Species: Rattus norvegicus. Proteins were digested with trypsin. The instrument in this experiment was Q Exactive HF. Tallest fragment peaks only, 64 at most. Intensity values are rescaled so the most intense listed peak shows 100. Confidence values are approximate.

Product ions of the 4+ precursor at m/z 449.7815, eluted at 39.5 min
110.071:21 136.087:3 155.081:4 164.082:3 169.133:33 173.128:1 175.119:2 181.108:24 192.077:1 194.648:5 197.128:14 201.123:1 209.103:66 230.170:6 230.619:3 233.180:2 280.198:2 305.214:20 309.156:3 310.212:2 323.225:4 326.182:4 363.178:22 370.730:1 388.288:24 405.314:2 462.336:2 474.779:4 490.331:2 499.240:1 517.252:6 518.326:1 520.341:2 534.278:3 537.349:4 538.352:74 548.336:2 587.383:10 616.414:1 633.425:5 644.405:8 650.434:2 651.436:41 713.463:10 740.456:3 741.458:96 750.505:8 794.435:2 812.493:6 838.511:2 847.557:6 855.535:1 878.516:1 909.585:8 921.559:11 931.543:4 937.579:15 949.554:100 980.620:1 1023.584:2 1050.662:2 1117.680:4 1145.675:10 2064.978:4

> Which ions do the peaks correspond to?
538.352	y(2)
651.436	y(3)
750.505	y(4)
847.557	y(5)
209.103	b(2)
363.178	b(4)
230.619	b(5)(2+)
517.252	b(6)
949.554	b(7)
1145.675	b(9)
520.341	y(2)-H2O
633.425	y(3)-H2O
499.240	b(6)-H2O
931.543	b(7)-H2O
181.108	a(2)
921.559	a(7)
1117.680	a(9)
155.081	int(PG)
169.133	int(PV-CO)
173.128	int(LS-CO)
197.128	int(PV)
201.123	int(LS)
309.156	int(PGPG)
310.212	int(PVL)
462.336	int(GK[TMTpro]-CO)
490.331	int(GK[TMTpro])
587.383	int(PGK[TMTpro])
644.405	int(GPGK[TMTpro])
741.458	int(PGPGK[TMTpro])
838.511	int(PGPGK[TMTpro]P)
110.071	imm H
305.214	cleaved tag

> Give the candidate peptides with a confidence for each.
HAPGPGK[TMTpro]PVLSK[TMTpro]
Confidence: secure
Next best: none

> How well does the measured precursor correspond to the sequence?
theoretical_mz=449.7814; error=+0.2 ppm.

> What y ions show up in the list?
y2, y3, y4 and y5.